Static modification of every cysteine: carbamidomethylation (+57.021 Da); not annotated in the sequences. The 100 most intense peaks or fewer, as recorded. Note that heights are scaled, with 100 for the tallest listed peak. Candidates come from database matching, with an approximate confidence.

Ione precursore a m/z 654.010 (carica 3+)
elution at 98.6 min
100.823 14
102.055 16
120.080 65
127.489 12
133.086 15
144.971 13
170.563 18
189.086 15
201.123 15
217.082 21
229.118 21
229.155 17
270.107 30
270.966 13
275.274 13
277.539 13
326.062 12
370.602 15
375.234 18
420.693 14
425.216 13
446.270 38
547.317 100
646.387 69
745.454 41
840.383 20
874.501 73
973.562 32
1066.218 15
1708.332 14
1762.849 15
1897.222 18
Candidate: DTAGPAQQAFVEVVTAISR
Assignment confidence: 0.99
Molecular formula: C85H138N24O29
Peak annotations: imm(E) at 102.06, imm(F) at 120.08, a2 at 189.09, internal VT at 201.12, b2 at 217.08, internal VE at 229.12, b3-H2O at 270.11, y3 at 375.23, internal PAQQ at 425.22, y4 at 446.27, y5 at 547.32, y6 at 646.39, y7 at 745.45, b9 at 840.38, y8 at 874.50, y9 at 973.56

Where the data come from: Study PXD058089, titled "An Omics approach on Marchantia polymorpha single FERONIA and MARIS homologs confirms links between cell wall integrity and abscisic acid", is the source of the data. The sample was obtained from Marchantia polymorpha. Sample details: run type: fraction series; material: thallus with rhizoids; pooled conditions: Tak-1, Tak-2, Mpfer-1, Mpmri-1; extract: strong cation exchange fractionation; fraction: SCX fraction 6. Proteolytic enzyme: trypsin. Acquisition: HCD on Q Exactive Plus.